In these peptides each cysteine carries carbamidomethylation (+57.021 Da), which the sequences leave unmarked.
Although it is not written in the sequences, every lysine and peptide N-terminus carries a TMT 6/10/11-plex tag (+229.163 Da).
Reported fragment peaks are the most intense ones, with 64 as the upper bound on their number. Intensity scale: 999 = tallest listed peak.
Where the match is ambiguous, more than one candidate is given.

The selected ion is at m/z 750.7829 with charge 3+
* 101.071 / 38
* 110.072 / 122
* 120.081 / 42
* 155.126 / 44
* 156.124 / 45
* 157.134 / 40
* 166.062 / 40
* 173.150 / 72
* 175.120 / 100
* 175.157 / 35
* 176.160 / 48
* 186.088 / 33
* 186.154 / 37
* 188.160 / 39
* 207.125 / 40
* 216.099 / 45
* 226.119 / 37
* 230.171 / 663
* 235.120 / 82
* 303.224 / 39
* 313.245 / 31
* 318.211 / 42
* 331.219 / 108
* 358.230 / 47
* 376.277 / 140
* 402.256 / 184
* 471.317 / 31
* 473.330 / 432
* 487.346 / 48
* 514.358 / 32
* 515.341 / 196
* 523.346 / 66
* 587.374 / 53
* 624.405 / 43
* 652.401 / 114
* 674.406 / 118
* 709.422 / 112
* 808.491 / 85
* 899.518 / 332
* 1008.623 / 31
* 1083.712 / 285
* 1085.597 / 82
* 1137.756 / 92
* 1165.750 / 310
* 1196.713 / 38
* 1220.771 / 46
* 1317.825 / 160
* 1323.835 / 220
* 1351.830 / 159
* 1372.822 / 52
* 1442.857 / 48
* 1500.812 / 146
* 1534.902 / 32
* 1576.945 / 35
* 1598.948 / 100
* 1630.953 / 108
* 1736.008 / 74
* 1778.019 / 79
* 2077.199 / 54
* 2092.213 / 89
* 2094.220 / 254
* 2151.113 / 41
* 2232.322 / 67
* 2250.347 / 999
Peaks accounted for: 376.277 is y1, 473.330 is y2, 587.374 is y3, 674.406 is y4, 899.518 is y6, 1085.597 is y7, 1442.857 is y8, 1598.948 is y10, 1736.008 is y11, 331.219 is b1, 402.256 is b2, 515.341 is b3, 652.401 is b4, 709.422 is b5, 808.491 is b6, 1165.750 is b7, 1351.830 is b8, 1576.945 is b10, 1778.019 is b12, 303.224 is a1, 487.346 is a3, 624.405 is a4, 1137.756 is a7, 1323.835 is a8, 2250.347 is precursor, 514.358 is GVK internal, 101.071 is imm(Q), 110.072 is imm(H), 230.171 is intact tag
Call: TALHGVKWPQSNPK 99%
Mods: only the fixed ones | Error: +0.7 ppm | Explained intensity: 68% | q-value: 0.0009 | From protein: Apoptotic chromatin condensation inducer in the nucleus (ACIN1, Q9UKV3) | Neutral mass: 2249.327 Da

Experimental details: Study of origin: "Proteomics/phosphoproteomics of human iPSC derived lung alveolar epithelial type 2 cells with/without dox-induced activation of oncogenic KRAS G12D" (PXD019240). Derived from Homo sapiens. Experimental condition: strain: iPSC line with NKX2-1 GFP and SFTPC tdTomato reporters; material: iPSC-derived alveolar epithelial type 2 cells; genotype: doxycycline-inducible KRAS G12D in AAVS1; extract: whole proteome; tmt mix: doxycycline vs vehicle. The digestion used trypsin. The instrument used was Q Exactive HF-X. Multiply charged fragments may be listed at their singly charged m/z, since the data were charge-deconvoluted.